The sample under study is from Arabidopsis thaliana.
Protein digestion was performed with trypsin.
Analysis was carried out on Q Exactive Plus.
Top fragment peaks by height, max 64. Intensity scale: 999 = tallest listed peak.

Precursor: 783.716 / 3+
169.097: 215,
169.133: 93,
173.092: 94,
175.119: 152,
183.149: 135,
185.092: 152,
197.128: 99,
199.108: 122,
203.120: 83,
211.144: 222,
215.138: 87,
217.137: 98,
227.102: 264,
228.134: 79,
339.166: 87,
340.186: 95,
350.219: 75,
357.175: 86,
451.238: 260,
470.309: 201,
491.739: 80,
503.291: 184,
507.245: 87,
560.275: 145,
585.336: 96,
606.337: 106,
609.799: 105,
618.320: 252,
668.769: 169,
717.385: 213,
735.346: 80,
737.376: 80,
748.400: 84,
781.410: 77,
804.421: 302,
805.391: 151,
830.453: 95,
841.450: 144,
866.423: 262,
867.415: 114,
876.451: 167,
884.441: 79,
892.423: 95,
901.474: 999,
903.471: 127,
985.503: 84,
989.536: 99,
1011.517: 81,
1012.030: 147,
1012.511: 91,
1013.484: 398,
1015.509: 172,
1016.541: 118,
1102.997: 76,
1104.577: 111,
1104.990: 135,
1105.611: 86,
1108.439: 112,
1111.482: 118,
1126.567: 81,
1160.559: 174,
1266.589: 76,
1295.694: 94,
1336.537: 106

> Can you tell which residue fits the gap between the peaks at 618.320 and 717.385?
Difference 99.065, in line with valine (V) (residue mass 99.068).

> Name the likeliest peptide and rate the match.
1. VLHQQMEFFSSNPSVDTLNR (99%)

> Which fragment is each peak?
901.474: y8
1013.484: b8
804.421: y7
866.423: b7
451.238: y8++
618.320: y5
717.385: y6
503.291: y4
1160.559: b9
1015.509: y9
175.119: y1
185.092: internal-PS
606.337: b5
197.128: internal-TL-H2O
507.245: b8++
215.138: internal-TL
737.376: b6
884.441: y8-NH3
228.134: internal-LN
350.219: b3
Another precursor seems to contribute: STPAPELNADLPQHVHEPAHIQYDVPVR, 4+, precursor 783.40. Ions: b4 357.175, y4 470.309, y5 585.336, y6 748.400, y7 876.451, y8 989.536